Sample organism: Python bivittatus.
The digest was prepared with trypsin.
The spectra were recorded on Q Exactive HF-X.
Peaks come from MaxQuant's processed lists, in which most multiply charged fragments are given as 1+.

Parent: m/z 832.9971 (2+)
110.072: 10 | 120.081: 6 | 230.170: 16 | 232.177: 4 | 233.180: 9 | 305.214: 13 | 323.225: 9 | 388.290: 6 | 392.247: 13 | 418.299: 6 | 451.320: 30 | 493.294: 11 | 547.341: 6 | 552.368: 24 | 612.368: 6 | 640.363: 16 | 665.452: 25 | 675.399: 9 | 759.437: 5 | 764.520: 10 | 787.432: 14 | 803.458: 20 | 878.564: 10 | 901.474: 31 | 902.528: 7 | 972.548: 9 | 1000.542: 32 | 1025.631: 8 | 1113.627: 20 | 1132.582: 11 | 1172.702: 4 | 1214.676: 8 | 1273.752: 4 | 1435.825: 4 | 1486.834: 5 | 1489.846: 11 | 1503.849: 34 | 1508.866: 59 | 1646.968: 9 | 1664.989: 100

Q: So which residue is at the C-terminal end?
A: K, that is, lysine.

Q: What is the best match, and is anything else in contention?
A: {"[TMTpro]-STFFNVLTK[TMTpro]": "99%"}

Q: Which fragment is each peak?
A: 120.081 Imm-F | 305.214 whole tag | 392.247 b1 | 451.320 y1 | 493.294 b2 | 552.368 y2 | 612.368 a3 | 640.363 b3 | 665.452 y3 | 759.437 a4 | 764.520 y4 | 787.432 b4 | 878.564 y5 | 901.474 b5 | 972.548 a6 | 1000.542 b6 | 1025.631 y6 | 1113.627 b7 | 1172.702 y7 | 1214.676 b8 | 1273.752 y8 | 1664.989 precursor

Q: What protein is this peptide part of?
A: Obg-like ATPase 1 (OLA1, A0A9F2QYY7), residues 41 to 49.

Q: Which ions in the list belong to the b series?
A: b1, b2, b3, b4, b5, b6, b7 and b8.

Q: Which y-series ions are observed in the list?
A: y1, y2, y3, y4, y5, y6, y7 and y8.